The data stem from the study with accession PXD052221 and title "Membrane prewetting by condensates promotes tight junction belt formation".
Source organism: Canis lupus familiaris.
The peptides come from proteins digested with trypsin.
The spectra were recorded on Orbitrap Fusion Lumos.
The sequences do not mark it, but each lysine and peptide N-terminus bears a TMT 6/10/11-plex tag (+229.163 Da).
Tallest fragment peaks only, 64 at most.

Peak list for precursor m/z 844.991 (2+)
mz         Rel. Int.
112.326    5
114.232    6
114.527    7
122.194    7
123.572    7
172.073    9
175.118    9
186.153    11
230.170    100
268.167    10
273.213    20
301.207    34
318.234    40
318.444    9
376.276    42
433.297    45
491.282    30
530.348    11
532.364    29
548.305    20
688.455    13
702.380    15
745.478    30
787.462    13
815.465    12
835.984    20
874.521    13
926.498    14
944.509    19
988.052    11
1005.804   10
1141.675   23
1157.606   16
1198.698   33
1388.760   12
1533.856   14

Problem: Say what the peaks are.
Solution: 376.276 is y1, 433.297 is y2, 532.364 is y3, 688.455 is y5, 745.478 is y6, 874.521 is y7, 1141.675 is y10, 1198.698 is y11, 1388.760 is y12, 301.207 is b1, 491.282 is b2, 548.305 is b3, 702.380 is b5, 815.465 is b6, 944.509 is b7, 1157.606 is b10, 926.498 is b7-H2O, 273.213 is a1, 787.462 is a6, 835.984 is precursor-H2O++, 268.167 is int. PGL, 230.170 is tag ion

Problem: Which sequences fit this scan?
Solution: AW[Trp->Kynurenin]GPGLEGGVVGK
Confidence in the match: probable, 90%

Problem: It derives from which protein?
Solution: Filamin A (FLNA, A0A8C0TBZ3), residues 581 to 593 (other genes whose proteins hold it: 3).

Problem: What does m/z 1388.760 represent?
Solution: The peak at m/z 1388.760 is y12: the last 12 residues (WGPGLEGGVVGK), charge 1+.